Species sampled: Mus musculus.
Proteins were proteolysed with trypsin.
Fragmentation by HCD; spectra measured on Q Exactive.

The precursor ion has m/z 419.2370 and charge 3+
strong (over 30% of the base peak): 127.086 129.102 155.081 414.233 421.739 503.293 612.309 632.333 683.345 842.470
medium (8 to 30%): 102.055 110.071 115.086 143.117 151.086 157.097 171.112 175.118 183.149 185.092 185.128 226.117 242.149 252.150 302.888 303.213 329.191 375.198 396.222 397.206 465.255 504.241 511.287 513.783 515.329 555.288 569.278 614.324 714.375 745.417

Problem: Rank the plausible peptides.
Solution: KTPSPIEAERK - 99%

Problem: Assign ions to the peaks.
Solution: 129.102: y1-18 | 632.333: y5 | 503.293: y4 | 421.739: y7(2+) | 842.470: y7 | 414.233: b4 | 102.055: immonium E | 396.222: b4-18 | 513.783: y9(2+) | 745.417: y6 | 614.324: y5-18 | 511.287: b5 | 303.213: y2 | 397.206: b4-17 | 465.255: y8(2+) | 252.150: y4(2+)

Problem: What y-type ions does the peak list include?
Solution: y2, y4, y5, y6, y7, y8 and y9.

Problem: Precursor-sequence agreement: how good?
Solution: From the calculated m/z, 419.2383, an error of -3.2 ppm follows.